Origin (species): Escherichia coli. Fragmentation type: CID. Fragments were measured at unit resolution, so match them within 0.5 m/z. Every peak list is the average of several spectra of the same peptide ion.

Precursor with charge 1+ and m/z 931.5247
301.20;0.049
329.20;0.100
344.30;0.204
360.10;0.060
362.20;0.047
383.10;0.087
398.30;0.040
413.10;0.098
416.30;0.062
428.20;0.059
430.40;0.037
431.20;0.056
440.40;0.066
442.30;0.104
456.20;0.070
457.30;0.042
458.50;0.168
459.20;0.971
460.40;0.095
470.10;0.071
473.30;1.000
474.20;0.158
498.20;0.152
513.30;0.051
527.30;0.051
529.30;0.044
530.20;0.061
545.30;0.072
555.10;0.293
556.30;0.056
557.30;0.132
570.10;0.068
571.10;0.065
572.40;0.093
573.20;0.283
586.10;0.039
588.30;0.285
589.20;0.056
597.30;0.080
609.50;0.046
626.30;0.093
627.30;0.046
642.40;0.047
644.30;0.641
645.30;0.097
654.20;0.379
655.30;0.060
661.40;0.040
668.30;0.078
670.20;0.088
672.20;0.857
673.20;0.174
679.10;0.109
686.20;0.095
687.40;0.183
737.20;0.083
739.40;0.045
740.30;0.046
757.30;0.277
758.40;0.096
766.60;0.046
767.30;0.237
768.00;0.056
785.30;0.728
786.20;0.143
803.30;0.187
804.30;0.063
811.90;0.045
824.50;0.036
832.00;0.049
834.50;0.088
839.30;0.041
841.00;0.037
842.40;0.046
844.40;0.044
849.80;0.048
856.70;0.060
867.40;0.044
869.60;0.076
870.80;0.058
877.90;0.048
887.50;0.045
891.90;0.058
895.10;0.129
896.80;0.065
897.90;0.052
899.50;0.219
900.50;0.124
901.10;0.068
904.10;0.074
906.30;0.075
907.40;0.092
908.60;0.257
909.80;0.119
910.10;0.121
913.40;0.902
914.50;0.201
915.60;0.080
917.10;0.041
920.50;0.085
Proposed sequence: PFVDGGVIK
Estimated confidence: 99%
Mods: none | Chemical formula: C44H70N10O12 | Explained intensity: 52% | Backbone bonds with an ion: 7 of 8 | From protein: Large ribosomal subunit protein bL21 (rplU, P0AG48) | Residues the ladder does not order: none
Annotation:
459.20,b4
460.40,b4 13C
473.30,y5
474.20,y5 13C
498.20,b5-H2O
573.20,b6
588.30,y6
589.20,y6 13C
644.30,a7
654.20,b7-H2O
655.30,b7-H2O 13C
672.20,b7
673.20,b7 13C
687.40,y7
767.30,b8-H2O
785.30,b8
786.20,b8 13C
834.50,y8
913.40,precursor-H2O